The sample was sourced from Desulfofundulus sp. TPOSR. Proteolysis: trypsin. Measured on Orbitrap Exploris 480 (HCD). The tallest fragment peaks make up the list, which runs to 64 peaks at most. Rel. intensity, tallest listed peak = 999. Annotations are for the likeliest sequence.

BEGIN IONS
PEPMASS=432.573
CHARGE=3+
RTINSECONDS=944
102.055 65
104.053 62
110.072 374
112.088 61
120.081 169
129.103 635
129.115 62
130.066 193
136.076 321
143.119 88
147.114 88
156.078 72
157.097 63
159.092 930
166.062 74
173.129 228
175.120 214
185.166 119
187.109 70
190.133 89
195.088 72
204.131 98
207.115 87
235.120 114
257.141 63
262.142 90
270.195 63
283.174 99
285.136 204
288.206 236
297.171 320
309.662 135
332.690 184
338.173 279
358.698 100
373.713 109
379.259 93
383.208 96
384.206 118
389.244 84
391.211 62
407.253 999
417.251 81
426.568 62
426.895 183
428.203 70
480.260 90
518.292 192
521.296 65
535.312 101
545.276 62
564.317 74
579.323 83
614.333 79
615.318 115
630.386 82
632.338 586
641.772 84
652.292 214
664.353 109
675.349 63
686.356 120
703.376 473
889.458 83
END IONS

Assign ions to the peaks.
102.055	immonium E
110.072	immonium H
112.088	immonium R-NH3
129.115	a1
159.092	immonium W
175.120	y1
204.131	b3^2
270.195	b2
288.206	y2
297.171	b4^2
332.690	b5^2
379.259	a3
389.244	b3-H2O
407.253	b3
417.251	y3
426.568	prec-H2O^3
426.895	prec-NH3^3
518.292	y4
614.333	y5-H2O
615.318	y5-NH3
632.338	y5
686.356	y6-NH3
703.376	y6
889.458	y7

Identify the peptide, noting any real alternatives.
RLHWANTELR
Posterior probability: 99%
Not ruled out: n/a